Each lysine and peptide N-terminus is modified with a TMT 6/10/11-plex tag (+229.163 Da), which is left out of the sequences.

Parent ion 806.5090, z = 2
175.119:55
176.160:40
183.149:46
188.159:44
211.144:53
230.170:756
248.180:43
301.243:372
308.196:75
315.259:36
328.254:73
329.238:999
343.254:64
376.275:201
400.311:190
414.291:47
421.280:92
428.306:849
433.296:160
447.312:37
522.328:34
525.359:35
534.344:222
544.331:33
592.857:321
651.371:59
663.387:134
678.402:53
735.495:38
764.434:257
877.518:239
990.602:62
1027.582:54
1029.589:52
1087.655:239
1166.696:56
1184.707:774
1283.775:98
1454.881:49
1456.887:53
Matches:
1. VVPPILTETGK (prob. 0.99)
PTMs: only the fixed ones | Elemental formula: C69[13C]8H132N14[15N]2O20 | Precursor mass error: +1.3 ppm | Observed mass: 1611.003 Da
What each peak is: 329.238 (b(1)), 428.306 (b(2)), 1184.707 (y(9)), 230.170 (intact tag), 301.243 (a(1)), 592.857 (y(9)++), 764.434 (y(5)), 877.518 (y(6)), 1087.655 (y(8)), 534.344 (y(3)), 376.275 (y(1)), 400.311 (a(2)), 433.296 (y(2)), 663.387 (y(4)), 1283.775 (y(10)), 421.280 (int. PPIL), 308.196 (int. PPI), 990.602 (y(7)), 651.371 (int. PPILTE), 1166.696 (y(9)-H2O), 211.144 (int. PI), 183.149 (int. PI-CO), 735.495 (b(5)), 525.359 (b(3)), 522.328 (int. PPILT), 544.331 (y(8)++)

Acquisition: Source species: Drosophila melanogaster. The sample: run type: fraction series; strain: w1118; material: thorax (skeletal muscle), male; mixed conditions: age 1 week and 8 weeks; fraction: 6. Proteolysis: trypsin. The spectra come from Orbitrap Fusion, and fragmentation was by HCD.